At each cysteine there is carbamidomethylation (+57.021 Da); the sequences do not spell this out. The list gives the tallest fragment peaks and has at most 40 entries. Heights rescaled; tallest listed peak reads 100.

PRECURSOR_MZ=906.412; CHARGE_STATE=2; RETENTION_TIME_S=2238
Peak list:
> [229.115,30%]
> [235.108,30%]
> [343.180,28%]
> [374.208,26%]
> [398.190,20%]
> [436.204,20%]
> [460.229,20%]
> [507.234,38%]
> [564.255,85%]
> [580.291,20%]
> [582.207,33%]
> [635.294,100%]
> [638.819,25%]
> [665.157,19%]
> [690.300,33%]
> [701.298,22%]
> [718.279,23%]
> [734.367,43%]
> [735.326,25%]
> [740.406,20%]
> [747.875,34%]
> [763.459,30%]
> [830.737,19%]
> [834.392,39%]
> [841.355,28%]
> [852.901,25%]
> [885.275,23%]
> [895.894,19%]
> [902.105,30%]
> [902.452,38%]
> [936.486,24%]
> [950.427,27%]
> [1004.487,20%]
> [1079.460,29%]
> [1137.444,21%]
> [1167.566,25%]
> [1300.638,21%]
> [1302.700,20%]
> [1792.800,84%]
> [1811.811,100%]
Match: ELSFEEVDEVAGANM(ox)R (90%)
PTMs: oxidation on M15
Share of listed intensity explained: 34%
Bonds covered: 7 of 15
From protein: Killing protein CdzC (cdzC, A0A0H3IXM9)
Location: 10-25
Organism: Caulobacter vibrioides
Observed mass: 1810.809 Da
Stretches of unproven order: E1-E6, D8-E9, N14-R16
Fragment assignments:
436.204: y3
507.234: y4
564.255: y5
635.294: y6
734.367: y7
735.326: b6
834.392: b7
1811.811: prec

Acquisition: Sample origin: Caulobacter vibrioides NA1000. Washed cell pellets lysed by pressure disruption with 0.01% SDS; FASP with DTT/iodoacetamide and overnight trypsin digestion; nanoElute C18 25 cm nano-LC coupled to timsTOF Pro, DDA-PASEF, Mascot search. Recorded for this sample: strain: NA1000; material: whole cells. Enzyme used for proteolysis: trypsin. These spectra were measured on timsTOF Pro.